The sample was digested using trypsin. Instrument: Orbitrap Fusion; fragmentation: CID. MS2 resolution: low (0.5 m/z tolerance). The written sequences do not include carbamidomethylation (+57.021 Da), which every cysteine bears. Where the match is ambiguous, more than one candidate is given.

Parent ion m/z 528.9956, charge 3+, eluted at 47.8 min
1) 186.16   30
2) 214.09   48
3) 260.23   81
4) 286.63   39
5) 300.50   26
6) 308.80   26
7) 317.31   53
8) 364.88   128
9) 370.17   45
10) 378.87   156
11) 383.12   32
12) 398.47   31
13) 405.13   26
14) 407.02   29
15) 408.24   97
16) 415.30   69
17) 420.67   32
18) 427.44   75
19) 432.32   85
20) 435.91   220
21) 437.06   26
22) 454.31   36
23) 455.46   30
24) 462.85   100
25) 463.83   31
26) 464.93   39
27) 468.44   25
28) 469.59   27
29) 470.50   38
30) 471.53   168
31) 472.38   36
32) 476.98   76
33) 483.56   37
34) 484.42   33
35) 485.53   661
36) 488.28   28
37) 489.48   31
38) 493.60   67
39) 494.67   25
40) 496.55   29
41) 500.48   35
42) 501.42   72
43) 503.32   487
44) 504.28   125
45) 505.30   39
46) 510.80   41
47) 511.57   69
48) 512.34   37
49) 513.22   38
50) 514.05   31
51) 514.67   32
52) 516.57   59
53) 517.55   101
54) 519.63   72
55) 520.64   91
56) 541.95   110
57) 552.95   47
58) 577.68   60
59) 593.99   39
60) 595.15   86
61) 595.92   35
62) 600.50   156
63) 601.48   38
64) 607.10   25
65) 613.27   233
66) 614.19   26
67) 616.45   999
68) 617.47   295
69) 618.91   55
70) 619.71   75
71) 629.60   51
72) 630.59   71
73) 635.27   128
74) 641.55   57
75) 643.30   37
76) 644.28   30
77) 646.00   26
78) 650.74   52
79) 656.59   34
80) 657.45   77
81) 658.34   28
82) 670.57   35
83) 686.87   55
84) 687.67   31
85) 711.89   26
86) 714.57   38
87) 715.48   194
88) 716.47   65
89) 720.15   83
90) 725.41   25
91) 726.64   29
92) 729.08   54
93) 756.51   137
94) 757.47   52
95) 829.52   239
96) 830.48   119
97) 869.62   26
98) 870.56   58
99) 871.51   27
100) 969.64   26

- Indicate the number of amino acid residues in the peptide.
  It has 15 residues.

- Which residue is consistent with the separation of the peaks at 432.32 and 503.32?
  The gap is 71.00, which matches alanine (A), residue mass 71.04.

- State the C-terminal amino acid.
  Lysine, symbol K.

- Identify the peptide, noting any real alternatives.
  KKMLVGVNVLADAVK (0.99)

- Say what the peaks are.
  317.31 = y3, 378.87 = b7 2+, 432.32 = y4, 435.91 = b8 2+, 485.53 = b9 2+, 501.42 = b4, 503.32 = y5, 504.28 = y5 isotope, 541.95 = b10 2+, 600.50 = b5, 601.48 = b5 isotope, 616.45 = y6, 617.47 = y6 isotope, 635.27 = b12 2+, 657.45 = b6, 658.34 = b6 isotope, 715.48 = y7, 716.47 = y7 isotope, 720.15 = b14 2+ or y14-H2O 2+, 756.51 = b7, 757.47 = b7 isotope, 829.52 = y8, 830.48 = y8 isotope, 870.56 = b8, 871.51 = b8 isotope, 969.64 = b9